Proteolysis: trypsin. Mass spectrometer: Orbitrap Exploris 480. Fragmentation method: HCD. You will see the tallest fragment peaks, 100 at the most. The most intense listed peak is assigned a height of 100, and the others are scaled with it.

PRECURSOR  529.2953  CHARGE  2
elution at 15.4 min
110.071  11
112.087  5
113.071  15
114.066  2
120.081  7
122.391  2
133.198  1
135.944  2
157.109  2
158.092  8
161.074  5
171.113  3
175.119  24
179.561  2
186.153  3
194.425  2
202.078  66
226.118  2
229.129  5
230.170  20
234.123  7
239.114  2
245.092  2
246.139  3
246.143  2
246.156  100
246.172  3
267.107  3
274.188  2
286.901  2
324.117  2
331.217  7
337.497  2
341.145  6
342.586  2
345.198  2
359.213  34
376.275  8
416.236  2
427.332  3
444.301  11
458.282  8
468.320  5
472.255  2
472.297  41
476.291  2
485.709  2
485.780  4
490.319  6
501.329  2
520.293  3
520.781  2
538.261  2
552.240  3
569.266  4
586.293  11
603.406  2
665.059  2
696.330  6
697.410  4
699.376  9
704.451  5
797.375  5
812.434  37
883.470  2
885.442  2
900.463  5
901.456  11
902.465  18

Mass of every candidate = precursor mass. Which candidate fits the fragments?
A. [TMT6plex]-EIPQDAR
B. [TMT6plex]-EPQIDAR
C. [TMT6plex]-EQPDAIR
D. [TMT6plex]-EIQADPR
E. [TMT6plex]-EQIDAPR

[TMT6plex]-EIPQDAR, option A. Matches (b and y ions) = 9 for A, 7 for B, 4 for C, 6 for D and 4 for E.

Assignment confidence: 85%
Ions assigned: 175.119: y1; 246.156: y2; 586.293: y5; 699.376: y6; 359.213: b1; 472.297: b2; 697.410: b4; 812.434: b5; 883.470: b6; 157.109: y1-H2O; 158.092: y1-NH3; 229.129: y2-NH3; 569.266: y5-NH3; 331.217: a1; 444.301: a2; 520.293: prec-H2O++; 520.781: prec-NH3++; 226.118: int PQ; 341.145: int PQD; 112.087: imm R-NH3; 230.170: tag ion